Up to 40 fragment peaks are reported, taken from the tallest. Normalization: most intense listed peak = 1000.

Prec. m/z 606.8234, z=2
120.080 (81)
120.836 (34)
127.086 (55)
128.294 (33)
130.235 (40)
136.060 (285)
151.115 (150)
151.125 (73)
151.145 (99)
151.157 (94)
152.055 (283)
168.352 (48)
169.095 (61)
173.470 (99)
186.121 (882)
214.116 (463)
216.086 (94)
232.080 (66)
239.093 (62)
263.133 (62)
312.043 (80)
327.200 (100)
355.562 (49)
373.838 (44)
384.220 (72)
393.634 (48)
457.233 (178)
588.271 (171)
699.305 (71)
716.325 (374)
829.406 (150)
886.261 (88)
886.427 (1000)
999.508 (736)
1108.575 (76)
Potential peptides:
#1 NVIGLQMGTNR[Label:13C(6)15N(4)]	confident
Elemental formula: C43[13C]6H87N13[15N]4O16S
Precursor mass error: +0.2 ppm
Bond coverage: 6 of 10
Protein: Transgelin-2 (TAGLN2, P37802)
Fragment assignments: {"a2": 186.121, "b2": 214.116, "b3": 327.200, "b4": 384.220, "y4": 457.233, "y5": 588.271, "y6-NH3": 699.305, "y6": 716.325, "y7": 829.406, "y8": 886.427, "y9": 999.508}

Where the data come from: Material from Homo sapiens was analysed. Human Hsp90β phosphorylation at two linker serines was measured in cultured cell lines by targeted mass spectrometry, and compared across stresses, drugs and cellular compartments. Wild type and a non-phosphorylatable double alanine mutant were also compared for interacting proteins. Source instrument: Orbitrap Fusion.